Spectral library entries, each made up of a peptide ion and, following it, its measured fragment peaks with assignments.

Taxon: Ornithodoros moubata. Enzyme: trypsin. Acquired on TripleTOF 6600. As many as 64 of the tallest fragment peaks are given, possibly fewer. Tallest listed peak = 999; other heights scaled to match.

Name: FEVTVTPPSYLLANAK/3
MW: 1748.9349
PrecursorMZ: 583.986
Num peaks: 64
120.081 239 Imm-F
129.101 49 y(1)-H2O
136.076 231 Imm-Y
147.113 61 y(1)
171.113 39
173.128 81
185.112 29
186.089 31 internal-AN
201.123 145 y(2)-NH3
218.150 43 y(2)
249.123 234 a(2)
264.134 38
277.120 404 b(2)
282.164 104
284.159 34 internal-TVT-H2O
302.168 74 internal-TVT
312.154 50
330.173 71
332.193 67 y(3)
365.190 36
376.188 143 b(3)
383.221 65
401.237 47 internal-VTVT
403.231 187 y(4)
431.221 32
459.224 168 b(4)-H2O
461.240 41 internal-PSYL
477.237 85 b(4)
494.262 34
516.314 424 y(5)
530.295 51
542.265 59
548.302 36
549.257 32
558.292 163 b(5)-H2O
560.271 121
576.299 54 b(5)
578.286 61
579.325 39
629.394 208 y(6)
633.332 35
641.330 122
645.358 39 internal-PSYLLA
659.336 244 b(6)-H2O
671.372 32 internal-PPSYLL
677.350 128 b(6)
742.408 38
751.398 29
759.410 31
774.406 33 b(7)
792.458 197 y(7)
856.460 42
861.476 42 y(8)-H2O
879.492 191 y(8)
927.497 37
940.463 36 b(9)-H2O
958.514 130
976.542 665 y(9)
1055.589 185 y(10)-H2O
1073.598 999 y(10)
1103.552 36 b(10)-H2O
1121.553 46 b(10)
1156.628 30 y(11)-H2O
1174.641 34 y(11)
How sure: 99%